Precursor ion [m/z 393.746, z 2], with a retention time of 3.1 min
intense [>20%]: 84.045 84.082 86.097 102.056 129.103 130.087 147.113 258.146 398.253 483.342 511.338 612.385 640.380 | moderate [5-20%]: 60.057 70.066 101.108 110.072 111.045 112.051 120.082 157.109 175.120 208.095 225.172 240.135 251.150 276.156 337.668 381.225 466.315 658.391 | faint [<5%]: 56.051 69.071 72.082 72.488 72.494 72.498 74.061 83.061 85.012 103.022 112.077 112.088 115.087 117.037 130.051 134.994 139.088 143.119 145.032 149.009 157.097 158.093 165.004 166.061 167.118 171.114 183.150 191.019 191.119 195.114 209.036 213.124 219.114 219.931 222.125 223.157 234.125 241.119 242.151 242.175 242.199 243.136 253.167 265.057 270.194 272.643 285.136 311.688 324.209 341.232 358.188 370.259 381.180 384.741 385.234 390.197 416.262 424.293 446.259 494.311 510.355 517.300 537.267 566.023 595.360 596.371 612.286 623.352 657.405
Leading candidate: RLAGIEK
Confidence in the match: 0.99
PTMs: none
Theoretical neutral mass: 785.4759 Da
Backbone bonds with an ion: 5 of 6
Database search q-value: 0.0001
Precursor neutral mass: 785.477 Da
Residues whose order the peaks leave open: R1-L2
What each peak is:
* 84.045 = imm(E-H2O)
* 84.082 = imm(K-NH3)
* 86.097 = imm(L/I)
* 101.108 = imm(K)
* 102.056 = imm(E)
* 112.088 = imm(R-NH3)
* 129.103 = y1-H2O+
* 130.087 = y1-NH3+
* 143.119 = internal GI-CO
* 147.113 = y1+
* 171.114 = internal GI
* 191.119 = b4-NH3++
* 242.151 = internal LAG
* 242.199 = a2+
* 243.136 = internal IE
* 253.167 = b2-NH3+
* 258.146 = y2-H2O+
* 270.194 = b2+
* 276.156 = y2+
* 311.688 = b6-H2O++
* 341.232 = b3+
* 370.259 = a4+
* 381.225 = b4-NH3+
* 384.741 = prec-H2O++
* 385.234 = prec-NH3++
* 398.253 = b4+
* 446.259 = y4+
* 483.342 = a5+
* 494.311 = b5-NH3+
* 511.338 = b5+
* 517.300 = y5+
* 612.385 = a6+
* 623.352 = b6-NH3+
* 640.380 = b6+

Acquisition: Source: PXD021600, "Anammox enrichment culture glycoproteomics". The study's record names Candidatus Kuenenia stuttgartensis and Candidatus Brocadia sapporoensis. Cleavage enzyme: trypsin. Data were collected with HCD fragmentation on Q Exactive.